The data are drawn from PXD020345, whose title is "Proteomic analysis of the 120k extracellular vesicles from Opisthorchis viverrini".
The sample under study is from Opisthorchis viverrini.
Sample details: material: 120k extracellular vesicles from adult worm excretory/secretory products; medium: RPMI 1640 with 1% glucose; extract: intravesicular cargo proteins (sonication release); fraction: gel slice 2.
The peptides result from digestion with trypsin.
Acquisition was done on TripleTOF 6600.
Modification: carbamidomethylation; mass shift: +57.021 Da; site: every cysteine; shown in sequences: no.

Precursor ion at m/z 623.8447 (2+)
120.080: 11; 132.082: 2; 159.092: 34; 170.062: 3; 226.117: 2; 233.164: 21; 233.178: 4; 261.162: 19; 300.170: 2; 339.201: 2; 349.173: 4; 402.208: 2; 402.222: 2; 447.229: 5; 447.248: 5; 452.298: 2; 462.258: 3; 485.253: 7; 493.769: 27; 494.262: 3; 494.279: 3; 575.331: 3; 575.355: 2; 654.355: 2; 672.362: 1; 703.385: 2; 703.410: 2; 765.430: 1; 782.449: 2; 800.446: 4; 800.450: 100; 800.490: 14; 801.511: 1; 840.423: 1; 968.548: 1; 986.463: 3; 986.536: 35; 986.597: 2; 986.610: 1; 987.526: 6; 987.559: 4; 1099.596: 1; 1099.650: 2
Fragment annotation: 349.173 [y(3) +SDK] | 462.258 [y(4) +L] | 575.331 [y(5) +L] | 703.410 [y(6) +Q] | 800.450 [y(7) +P] | 986.536 [y(8) +W] | 493.769 [y(8)++] | 1099.596 [y(9) +L] | 261.162 [b(2) +FL] | 447.248 [b(3) +W] | 672.362 [b(5) +PQ] | 782.449 [y(7)-H2O] | 485.253 [y(8)-NH3++] | 654.355 [b(5)-H2O] | 968.548 [b(8)-NH3] | 233.164 [a(2)] | 226.117 [internal PQ] | 300.170 [internal LW] | 339.201 [internal PQL] | 120.080 [immonium F] | 159.092 [immonium W] | 494.262 [y(8)++ isotope] | 494.279 [y(8)++ isotope] | 987.526 [y(8) isotope]
Best match: FLWPQLLSDK (prob. 99%)
Mods: none
Mass error: -0.7 ppm
Explained intensity: 84%
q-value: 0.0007
Order taken from the database: S8-K10